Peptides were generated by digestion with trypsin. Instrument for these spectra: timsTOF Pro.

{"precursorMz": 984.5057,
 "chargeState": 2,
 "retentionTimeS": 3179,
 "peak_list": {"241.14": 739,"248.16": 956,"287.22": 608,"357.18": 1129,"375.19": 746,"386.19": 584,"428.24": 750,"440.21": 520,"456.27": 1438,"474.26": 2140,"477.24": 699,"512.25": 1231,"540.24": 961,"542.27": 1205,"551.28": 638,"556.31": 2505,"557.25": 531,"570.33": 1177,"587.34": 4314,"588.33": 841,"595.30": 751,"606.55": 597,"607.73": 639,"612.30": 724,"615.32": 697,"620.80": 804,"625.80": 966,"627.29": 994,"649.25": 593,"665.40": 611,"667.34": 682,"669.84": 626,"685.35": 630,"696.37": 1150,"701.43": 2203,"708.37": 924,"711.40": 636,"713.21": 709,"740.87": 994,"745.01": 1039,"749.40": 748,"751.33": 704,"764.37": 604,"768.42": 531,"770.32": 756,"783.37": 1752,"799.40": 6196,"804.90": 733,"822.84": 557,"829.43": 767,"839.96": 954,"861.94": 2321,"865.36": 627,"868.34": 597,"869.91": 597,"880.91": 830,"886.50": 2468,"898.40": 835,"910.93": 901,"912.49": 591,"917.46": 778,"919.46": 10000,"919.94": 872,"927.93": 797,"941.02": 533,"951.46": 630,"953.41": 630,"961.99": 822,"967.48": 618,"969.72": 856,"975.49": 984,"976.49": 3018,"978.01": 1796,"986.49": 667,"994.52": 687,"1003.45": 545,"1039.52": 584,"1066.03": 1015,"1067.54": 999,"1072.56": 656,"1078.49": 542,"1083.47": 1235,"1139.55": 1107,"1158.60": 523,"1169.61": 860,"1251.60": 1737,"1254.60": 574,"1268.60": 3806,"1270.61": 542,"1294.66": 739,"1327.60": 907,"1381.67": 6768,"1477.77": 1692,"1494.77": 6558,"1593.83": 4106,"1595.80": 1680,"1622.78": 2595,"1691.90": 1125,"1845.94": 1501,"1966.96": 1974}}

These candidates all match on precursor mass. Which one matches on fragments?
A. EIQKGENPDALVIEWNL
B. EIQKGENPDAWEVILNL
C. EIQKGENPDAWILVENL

Option: C; peptide: EIQKGENPDAWILVENL.

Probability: 98%
Explained peaks: y3-H2O at 357.18, y3 at 375.19, b8-NH3^2 at 440.21, y4 at 474.26, b5 at 556.31, y5 at 587.34, b11-H2O^2 at 625.80, b6-H2O at 667.34, b6 at 685.35, int(PDAWIL) at 696.37, b7 at 799.40, b15^2 at 861.94, y7 at 886.50, precursor-H2O^2 at 975.49, y9 at 1072.56, y10 at 1169.61, b11 at 1268.60, b12 at 1381.67, b13 at 1494.77, b14 at 1593.83